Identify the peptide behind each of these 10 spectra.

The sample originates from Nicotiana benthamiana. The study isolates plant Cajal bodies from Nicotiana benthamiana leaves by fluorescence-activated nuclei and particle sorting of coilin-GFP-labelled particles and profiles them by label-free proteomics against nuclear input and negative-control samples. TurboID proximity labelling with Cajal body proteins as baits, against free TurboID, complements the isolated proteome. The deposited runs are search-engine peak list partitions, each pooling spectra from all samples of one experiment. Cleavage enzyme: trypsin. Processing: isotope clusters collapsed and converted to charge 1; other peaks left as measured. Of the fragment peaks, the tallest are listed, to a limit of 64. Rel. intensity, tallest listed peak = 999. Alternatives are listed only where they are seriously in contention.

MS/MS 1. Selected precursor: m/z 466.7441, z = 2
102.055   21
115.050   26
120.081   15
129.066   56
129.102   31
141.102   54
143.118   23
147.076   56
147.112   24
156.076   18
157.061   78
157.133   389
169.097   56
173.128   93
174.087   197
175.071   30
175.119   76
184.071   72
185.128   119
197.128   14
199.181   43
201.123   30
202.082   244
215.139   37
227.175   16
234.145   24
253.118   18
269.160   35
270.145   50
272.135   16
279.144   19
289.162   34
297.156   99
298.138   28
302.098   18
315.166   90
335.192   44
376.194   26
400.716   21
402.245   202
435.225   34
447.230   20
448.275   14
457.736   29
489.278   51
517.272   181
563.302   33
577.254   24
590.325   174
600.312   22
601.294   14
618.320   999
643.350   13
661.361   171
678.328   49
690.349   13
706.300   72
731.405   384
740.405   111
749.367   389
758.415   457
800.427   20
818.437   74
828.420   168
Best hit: NSITDLNR
Estimated confidence: confident
Peaks accounted for: [(175.12, "y1"), (289.16, "y2"), (402.25, "y3"), (517.27, "y4"), (618.32, "y5"), (731.41, "y6"), (818.44, "y7"), (202.08, "b2"), (315.17, "b3"), (272.14, "y2-NH3"), (600.31, "y5-H2O"), (601.29, "y5-NH3"), (800.43, "y7-H2O"), (400.72, "y7-H2O++"), (184.07, "b2-H2O"), (297.16, "b3-H2O"), (298.14, "b3-NH3"), (174.09, "a2"), (457.74, "parent-H2O++"), (173.13, "internal SI-CO"), (197.13, "internal IT-H2O"), (201.12, "internal SI"), (215.14, "internal IT")]

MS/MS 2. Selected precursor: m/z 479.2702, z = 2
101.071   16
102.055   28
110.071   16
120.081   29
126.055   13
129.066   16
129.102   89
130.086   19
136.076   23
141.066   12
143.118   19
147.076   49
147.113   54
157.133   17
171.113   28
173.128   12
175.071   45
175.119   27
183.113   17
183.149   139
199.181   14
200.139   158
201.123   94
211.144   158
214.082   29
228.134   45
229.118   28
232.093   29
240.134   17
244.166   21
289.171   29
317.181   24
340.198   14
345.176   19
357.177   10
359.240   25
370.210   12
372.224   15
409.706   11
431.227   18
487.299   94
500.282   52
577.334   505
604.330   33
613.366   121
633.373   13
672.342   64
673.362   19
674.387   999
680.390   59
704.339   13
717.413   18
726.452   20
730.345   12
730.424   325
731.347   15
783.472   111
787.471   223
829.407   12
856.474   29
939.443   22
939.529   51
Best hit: SSGLLQQPK
Estimated confidence: probable
Peaks accounted for: [(147.11, "y1"), (244.17, "y2"), (372.22, "y3"), (500.28, "y4"), (613.37, "y5"), (726.45, "y6"), (783.47, "y7"), (175.07, "b2"), (232.09, "b3"), (345.18, "b4"), (129.10, "y1-H2O"), (130.09, "y1-NH3"), (214.08, "b3-H2O"), (147.08, "a2"), (317.18, "a4"), (101.07, "Imm-Q")]

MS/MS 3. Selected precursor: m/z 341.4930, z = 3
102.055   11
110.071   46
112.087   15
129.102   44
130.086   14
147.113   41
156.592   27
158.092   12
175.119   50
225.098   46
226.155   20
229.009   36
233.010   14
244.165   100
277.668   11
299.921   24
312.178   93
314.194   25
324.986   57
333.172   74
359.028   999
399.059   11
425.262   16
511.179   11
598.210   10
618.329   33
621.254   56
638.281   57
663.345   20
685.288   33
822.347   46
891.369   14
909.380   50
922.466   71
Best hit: LSHEEDHR
Estimated confidence: confident
Peaks accounted for: [(175.12, "y1"), (312.18, "y2"), (156.59, "y2++"), (685.29, "y5"), (822.35, "y6"), (909.38, "y7"), (158.09, "y1-NH3"), (891.37, "y7-H2O"), (102.06, "Imm-E"), (110.07, "Imm-H"), (112.09, "Imm-R-NH3")]

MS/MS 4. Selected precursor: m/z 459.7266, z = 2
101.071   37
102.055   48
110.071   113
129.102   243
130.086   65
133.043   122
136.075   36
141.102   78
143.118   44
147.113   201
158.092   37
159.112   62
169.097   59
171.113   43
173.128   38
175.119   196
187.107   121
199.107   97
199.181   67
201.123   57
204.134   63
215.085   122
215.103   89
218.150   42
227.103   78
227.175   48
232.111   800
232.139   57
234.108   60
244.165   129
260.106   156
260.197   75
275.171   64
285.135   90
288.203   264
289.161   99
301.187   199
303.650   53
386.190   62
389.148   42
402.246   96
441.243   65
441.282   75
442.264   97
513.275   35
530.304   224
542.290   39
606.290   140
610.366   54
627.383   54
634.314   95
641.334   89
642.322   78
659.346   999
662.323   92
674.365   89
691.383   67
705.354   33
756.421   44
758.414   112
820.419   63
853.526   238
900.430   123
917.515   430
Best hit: C(+57.02)VEQINR
Estimated confidence: confident
Peaks accounted for: [(175.12, "y1"), (289.16, "y2"), (402.25, "y3"), (530.30, "y4"), (659.35, "y5"), (758.41, "y6"), (260.11, "b2"), (389.15, "b3"), (158.09, "y1-NH3"), (513.28, "y4-NH3"), (641.33, "y5-H2O"), (642.32, "y5-NH3"), (133.04, "a1"), (232.11, "a2"), (101.07, "Imm-Q"), (102.06, "Imm-E")]

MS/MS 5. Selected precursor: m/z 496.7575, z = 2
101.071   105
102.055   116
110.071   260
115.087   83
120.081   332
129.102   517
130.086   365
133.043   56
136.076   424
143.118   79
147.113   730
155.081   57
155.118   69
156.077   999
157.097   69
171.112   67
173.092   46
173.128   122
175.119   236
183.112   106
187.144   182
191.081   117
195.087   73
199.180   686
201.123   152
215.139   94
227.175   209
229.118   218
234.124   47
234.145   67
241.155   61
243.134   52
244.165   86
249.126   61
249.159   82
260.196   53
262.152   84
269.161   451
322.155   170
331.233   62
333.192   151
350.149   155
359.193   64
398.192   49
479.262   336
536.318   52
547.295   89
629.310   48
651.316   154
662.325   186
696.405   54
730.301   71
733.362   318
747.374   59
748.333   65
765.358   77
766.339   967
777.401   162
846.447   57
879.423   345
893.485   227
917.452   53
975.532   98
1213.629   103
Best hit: LLDSC(+57.02)GLSK
Estimated confidence: confident
Peaks accounted for: [(147.11, "y1"), (234.15, "y2"), (651.32, "y6"), (766.34, "y7"), (879.42, "y8"), (227.18, "b2"), (129.10, "y1-H2O"), (130.09, "y1-NH3"), (748.33, "y7-H2O"), (199.18, "a2"), (133.04, "Imm-C(cam)")]

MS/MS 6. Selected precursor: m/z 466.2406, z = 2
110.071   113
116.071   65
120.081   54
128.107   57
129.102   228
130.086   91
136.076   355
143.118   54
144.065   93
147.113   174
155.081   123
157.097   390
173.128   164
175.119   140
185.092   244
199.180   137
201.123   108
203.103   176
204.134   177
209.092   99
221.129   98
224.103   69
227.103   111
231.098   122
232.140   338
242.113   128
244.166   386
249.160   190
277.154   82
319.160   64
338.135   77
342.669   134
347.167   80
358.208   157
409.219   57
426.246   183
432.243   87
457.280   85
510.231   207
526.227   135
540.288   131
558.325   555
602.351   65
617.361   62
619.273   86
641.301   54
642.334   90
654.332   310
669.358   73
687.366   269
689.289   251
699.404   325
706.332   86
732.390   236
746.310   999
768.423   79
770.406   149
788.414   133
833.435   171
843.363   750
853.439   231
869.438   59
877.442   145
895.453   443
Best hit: (+42.01)-TTETVNPK
Estimated confidence: confident
Peaks accounted for: [(147.11, "y1"), (244.17, "y2"), (358.21, "y3"), (457.28, "y4"), (558.33, "y5"), (687.37, "y6"), (788.41, "y7"), (144.07, "b1"), (129.10, "y1-H2O"), (130.09, "y1-NH3"), (669.36, "y6-H2O"), (770.41, "y7-H2O"), (227.10, "b2-H2O"), (116.07, "a1")]

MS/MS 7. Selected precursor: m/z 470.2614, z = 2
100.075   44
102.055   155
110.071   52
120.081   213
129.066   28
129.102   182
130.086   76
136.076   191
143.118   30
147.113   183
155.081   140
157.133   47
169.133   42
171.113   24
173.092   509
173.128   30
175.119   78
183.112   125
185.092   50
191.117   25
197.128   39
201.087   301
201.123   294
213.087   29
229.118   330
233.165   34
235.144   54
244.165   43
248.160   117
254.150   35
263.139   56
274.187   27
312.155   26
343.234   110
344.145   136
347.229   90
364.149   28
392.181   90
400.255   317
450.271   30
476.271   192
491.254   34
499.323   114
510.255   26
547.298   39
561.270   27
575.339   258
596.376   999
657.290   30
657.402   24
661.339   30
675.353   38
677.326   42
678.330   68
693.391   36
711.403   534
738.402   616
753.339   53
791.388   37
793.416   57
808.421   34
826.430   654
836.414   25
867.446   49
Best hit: LDDPVGPVK
Estimated confidence: confident
Peaks accounted for: [(147.11, "y1"), (343.23, "y3"), (400.26, "y4"), (499.32, "y5"), (596.38, "y6"), (711.40, "y7"), (826.43, "y8"), (229.12, "b2"), (344.15, "b3"), (793.42, "b8"), (129.10, "y1-H2O"), (130.09, "y1-NH3"), (693.39, "y7-H2O"), (808.42, "y8-H2O"), (201.12, "a2"), (155.08, "internal GP"), (169.13, "internal PV-CO"), (185.09, "internal DP-CO"), (197.13, "internal PV"), (213.09, "internal DP"), (254.15, "internal PVG"), (312.16, "internal DPV"), (450.27, "internal PVGPV")]

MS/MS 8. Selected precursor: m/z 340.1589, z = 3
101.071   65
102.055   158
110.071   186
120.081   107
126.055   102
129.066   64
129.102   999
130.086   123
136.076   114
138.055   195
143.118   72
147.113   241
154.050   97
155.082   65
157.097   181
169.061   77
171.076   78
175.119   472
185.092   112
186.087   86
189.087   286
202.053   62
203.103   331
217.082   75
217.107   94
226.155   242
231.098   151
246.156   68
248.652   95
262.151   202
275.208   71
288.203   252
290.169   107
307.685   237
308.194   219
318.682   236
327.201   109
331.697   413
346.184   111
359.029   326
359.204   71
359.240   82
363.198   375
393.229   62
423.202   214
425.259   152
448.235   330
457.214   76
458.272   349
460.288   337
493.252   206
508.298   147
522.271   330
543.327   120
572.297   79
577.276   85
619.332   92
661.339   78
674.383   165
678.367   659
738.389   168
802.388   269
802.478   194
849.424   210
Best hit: SETEM(+15.99)HLR
Estimated confidence: confident
Peaks accounted for: [(175.12, "y1"), (288.20, "y2"), (425.26, "y3"), (572.30, "y4"), (802.39, "y6"), (217.08, "b2"), (508.30, "y4-CH4SO"), (738.39, "y6-CH4SO"), (457.21, "y7-H2O++"), (189.09, "a2"), (102.06, "Imm-E"), (110.07, "Imm-H")]

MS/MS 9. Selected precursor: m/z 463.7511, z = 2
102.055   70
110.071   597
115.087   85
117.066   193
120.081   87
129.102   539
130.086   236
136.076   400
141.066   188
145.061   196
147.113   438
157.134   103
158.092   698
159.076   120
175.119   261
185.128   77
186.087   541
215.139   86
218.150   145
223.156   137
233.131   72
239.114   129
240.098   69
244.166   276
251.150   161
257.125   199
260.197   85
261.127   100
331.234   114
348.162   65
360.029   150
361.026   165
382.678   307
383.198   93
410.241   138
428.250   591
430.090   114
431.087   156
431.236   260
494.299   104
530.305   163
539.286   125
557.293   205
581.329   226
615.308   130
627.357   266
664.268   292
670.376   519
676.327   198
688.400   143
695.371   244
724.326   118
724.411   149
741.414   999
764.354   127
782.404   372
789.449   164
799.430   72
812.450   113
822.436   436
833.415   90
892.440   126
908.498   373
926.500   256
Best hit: NAALEPSPK
Estimated confidence: confident
Peaks accounted for: [(147.11, "y1"), (244.17, "y2"), (428.25, "y4"), (557.29, "y5"), (670.38, "y6"), (741.41, "y7"), (812.45, "y8"), (186.09, "b2"), (257.13, "b3"), (129.10, "y1-H2O"), (130.09, "y1-NH3"), (410.24, "y4-H2O"), (539.29, "y5-H2O"), (239.11, "b3-H2O"), (240.10, "b3-NH3"), (158.09, "a2"), (926.50, "parent"), (102.06, "Imm-E")]

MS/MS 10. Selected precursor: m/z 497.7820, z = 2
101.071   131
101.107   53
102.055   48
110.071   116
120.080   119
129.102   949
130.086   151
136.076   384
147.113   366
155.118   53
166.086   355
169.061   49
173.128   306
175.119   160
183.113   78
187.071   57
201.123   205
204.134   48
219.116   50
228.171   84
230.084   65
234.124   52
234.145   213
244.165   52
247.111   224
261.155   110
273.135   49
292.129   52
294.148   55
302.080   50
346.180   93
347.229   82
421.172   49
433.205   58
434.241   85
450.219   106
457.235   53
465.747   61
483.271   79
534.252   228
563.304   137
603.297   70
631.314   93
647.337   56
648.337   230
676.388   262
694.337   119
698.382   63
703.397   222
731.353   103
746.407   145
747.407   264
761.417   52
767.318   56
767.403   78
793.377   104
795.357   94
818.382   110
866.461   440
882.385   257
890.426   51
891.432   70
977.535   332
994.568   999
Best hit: KYEQVLSK
Estimated confidence: confident
Peaks accounted for: [(147.11, "y1"), (234.15, "y2"), (347.23, "y3"), (703.40, "y6"), (866.46, "y7"), (648.34, "b5"), (761.42, "b6"), (129.10, "y1-H2O"), (130.09, "y1-NH3"), (631.31, "b5-NH3"), (101.11, "a1"), (421.17, "internal YEQ"), (101.07, "Imm-Q"), (102.06, "Imm-E"), (136.08, "Imm-Y")]